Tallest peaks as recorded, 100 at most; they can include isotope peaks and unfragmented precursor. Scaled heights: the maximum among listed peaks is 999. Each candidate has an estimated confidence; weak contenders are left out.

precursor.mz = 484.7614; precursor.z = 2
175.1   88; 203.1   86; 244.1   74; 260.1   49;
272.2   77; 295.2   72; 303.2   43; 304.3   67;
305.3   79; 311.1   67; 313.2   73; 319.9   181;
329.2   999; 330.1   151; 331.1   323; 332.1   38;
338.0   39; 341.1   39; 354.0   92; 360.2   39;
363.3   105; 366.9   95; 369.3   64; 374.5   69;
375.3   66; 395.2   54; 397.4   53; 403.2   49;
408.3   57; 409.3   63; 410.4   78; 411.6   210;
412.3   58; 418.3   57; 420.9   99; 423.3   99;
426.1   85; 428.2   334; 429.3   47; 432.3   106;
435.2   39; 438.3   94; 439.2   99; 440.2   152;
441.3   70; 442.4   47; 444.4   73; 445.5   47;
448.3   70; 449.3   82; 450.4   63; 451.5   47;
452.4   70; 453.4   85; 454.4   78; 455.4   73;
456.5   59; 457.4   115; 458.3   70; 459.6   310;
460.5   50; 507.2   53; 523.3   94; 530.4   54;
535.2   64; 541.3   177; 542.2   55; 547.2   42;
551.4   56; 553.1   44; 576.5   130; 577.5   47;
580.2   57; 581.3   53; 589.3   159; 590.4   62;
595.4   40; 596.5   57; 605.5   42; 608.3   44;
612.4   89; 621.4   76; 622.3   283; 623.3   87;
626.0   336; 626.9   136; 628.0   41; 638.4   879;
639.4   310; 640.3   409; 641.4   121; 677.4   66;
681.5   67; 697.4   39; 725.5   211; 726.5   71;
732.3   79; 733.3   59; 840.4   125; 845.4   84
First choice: AGDSPLVGPR
Probability correct: 0.99
Competing matches: none close
Modifications: none
Molecular formula: C41H69N13O14
Calculated monoisotopic mass: 967.5087 Da
Precursor mass error: -0.5 ppm
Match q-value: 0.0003
From protein: Heterogeneous nuclear ribonucleoprotein H/F (TCDM_07178, V5BF44)
Position in protein: 222-231
Protein's organism: Trypanosoma cruzi
Annotated peaks: 175.1 [y1], 272.2 [y2], 329.2 [y3], 428.2 [y4], 638.4 [y6], 319.9 [y6++], 725.5 [y7], 363.3 [y7++], 840.4 [y8], 420.9 [y8++], 449.3 [y9++], 244.1 [b3], 331.1 [b4], 640.3 [b7], 697.4 [b8], 621.4 [y6-NH3], 313.2 [b4-H2O], 622.3 [b7-H2O], 303.2 [a4], 523.3 [b6-H2O or y5-H2O], 541.3 [y5 or b6], 429.3 [y4 iso1], 623.3 [b7-H2O iso1], 639.4 [y6 iso1], 641.4 [b7 iso1], 726.5 [y7 iso1]

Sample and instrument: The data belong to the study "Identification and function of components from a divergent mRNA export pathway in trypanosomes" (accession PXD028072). The sample originates from Trypanosoma cruzi Dm28c. Conditions of this sample: strain: Dm28c; treatment: pull-down bait TcSub2. Peptides were generated by digestion with trypsin. Instrument = LTQ Orbitrap XL ETD. Fragment m/z values are accurate only to about 0.5.